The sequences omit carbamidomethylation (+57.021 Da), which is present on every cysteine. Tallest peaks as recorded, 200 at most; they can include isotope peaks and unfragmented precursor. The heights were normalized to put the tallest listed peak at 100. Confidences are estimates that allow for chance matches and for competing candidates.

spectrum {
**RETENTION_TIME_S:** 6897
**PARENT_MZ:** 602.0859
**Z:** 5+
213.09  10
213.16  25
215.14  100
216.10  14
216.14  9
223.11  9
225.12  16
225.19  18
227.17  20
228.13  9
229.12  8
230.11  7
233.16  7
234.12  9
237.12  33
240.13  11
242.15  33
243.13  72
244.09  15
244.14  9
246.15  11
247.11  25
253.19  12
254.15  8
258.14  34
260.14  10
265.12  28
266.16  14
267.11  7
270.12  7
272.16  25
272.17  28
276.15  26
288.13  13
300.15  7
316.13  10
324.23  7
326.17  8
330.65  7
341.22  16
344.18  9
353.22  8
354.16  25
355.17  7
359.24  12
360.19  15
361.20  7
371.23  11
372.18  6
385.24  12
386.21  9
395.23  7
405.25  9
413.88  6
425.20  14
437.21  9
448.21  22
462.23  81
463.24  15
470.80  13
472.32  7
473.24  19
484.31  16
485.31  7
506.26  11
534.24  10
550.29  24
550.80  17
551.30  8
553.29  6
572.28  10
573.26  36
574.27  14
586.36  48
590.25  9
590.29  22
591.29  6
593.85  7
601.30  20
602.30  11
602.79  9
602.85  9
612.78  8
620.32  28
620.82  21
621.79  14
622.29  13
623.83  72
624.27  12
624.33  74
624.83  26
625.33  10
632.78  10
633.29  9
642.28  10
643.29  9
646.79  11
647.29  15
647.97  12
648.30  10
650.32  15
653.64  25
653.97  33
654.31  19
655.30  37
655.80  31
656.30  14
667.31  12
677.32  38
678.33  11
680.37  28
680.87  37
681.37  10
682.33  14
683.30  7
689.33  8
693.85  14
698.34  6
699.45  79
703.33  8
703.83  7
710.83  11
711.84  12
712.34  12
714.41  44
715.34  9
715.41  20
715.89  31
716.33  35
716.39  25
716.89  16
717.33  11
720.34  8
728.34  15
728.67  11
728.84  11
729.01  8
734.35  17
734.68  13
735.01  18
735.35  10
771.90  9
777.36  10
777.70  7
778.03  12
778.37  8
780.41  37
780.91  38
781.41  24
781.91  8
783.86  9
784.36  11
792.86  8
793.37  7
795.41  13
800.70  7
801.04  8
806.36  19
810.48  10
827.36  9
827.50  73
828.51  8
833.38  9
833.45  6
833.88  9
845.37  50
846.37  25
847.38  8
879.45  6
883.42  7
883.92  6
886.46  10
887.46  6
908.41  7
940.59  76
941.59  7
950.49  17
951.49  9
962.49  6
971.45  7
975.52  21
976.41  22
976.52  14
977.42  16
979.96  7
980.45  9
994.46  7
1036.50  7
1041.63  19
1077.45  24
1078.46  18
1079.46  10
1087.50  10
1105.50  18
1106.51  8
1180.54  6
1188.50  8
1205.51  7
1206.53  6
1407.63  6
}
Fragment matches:
  215.14 a2
  216.14 a2 13C
  223.11 y3-NH3²⁺
  225.12 b2-H2O
  243.13 b2
  244.14 b2 13C
  258.14 y2-H2O
  276.15 y2
  300.15 int(GLE)
  326.17 b3-H2O
  330.65 y5-NH3²⁺
  344.18 b3
  354.16 int(LEE-H2O)
  355.17 int(LEE-H2O) 13C
  372.18 int(LEE)
  437.21 int(HGLE)
  462.23 y3
  463.24 y3 13C
  553.29 int(TWHK)
  572.28 y4-H2O
  573.26 y4-NH3
  574.27 y4-NH3 13C
  590.29 y4
  591.29 y4 13C
  612.78 y10-H2O²⁺
  621.79 y10²⁺
  622.29 y10²⁺ 13C
  646.79 b11-NH3²⁺
  647.29 b11-NH3²⁺ 13C
  653.64 b17³⁺
  653.97 b17³⁺ 13C
  654.31 b17³⁺ 13C2
  655.30 b11²⁺
  655.80 b11²⁺ 13C
  656.30 b11²⁺ 13C2
  667.31 b5
  677.32 y5
  678.33 y5 13C
  703.33 b12-NH3²⁺
  703.83 b12-NH3²⁺ 13C
  711.84 b12²⁺
  712.34 b12²⁺ 13C
  728.34 y12²⁺
  728.84 y12²⁺ 13C
  734.35 b19³⁺
  734.68 b19³⁺ 13C
  735.01 b19³⁺ 13C2
  735.35 b19³⁺ 13C3
  777.36 b20³⁺
  777.70 b20³⁺ 13C
  778.03 b20³⁺ 13C2
  778.37 b20³⁺ 13C3
  783.86 y13-H2O²⁺
  784.36 y13-NH3²⁺
  792.86 y13²⁺
  793.37 y13²⁺ 13C
  795.41 b6
  806.36 y6
  833.38 b14²⁺
  833.88 b14²⁺ 13C
  971.45 b17-NH3²⁺
  979.96 b17²⁺
  980.45 b17²⁺ 13C
  1036.50 b18²⁺
  1087.50 y9-H2O
  1105.50 y9
  1106.51 y9 13C
Best match: IETWHKPDMGNLENVHGLEESQWEK, probability 0.99
Mods: none
Molecular formula: C132H196N36O43S
Error: -1.5 ppm
Matched intensity: 34%
Bond coverage: 17 of 24
Protein match: Phosphatidylinositol transfer protein alpha isoform (PITPNA, A0A671Y4W1)
Position in protein: 108-132
Order taken from the database: I1-E2, W4-H5, P7-N11, E24-K25
Apparently also in the isolation window: YTLQINILAR, 2+, precursor 602.86. Ions: y2 246.15, b2 265.12, y3 359.24, y4 472.32, b4 506.26, y5 586.36, y6 699.45, y7 827.50, y8 940.59, y9 1041.63

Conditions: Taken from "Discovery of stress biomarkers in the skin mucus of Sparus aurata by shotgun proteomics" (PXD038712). The sample derives from Sparus aurata. Peptides were generated by digestion with trypsin. Analysis was carried out on Q Exactive.